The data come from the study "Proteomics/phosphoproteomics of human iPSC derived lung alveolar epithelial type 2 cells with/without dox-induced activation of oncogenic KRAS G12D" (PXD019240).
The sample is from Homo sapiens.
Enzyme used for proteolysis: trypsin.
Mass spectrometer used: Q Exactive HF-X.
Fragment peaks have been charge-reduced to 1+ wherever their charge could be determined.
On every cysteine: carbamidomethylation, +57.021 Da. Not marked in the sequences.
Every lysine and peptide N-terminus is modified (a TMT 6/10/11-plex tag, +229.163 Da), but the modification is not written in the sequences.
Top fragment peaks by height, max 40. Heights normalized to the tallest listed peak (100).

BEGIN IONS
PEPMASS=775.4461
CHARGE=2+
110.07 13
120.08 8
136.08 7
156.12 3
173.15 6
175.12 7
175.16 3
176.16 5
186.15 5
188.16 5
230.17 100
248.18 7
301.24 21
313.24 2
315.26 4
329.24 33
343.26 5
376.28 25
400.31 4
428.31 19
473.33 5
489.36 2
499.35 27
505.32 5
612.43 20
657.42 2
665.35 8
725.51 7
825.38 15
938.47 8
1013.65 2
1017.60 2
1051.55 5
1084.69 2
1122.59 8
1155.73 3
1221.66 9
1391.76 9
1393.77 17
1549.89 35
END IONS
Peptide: VVALICCEK - 99%
Formula: C62[13C]8H122N14[15N]2O18S2
Calculated monoisotopic mass: 1548.8774 Da
Intensity explained: 74%
Bonds covered: 8 of 8
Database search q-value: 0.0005
From protein: Endoribonuclease Dicer (DICER1, Q9UPY3)
Protein positions: 693-701
Order taken from the database: none
Annotation:
230.17	tag ion
1549.89	prec
329.24	b1
499.35	b3
376.28	y1
301.24	a1
612.43	b4
428.31	b2
825.38	y4
1221.66	y8
665.35	y3
1122.59	y7
938.47	y5
725.51	b5
1051.55	y6
505.32	y2
400.31	a2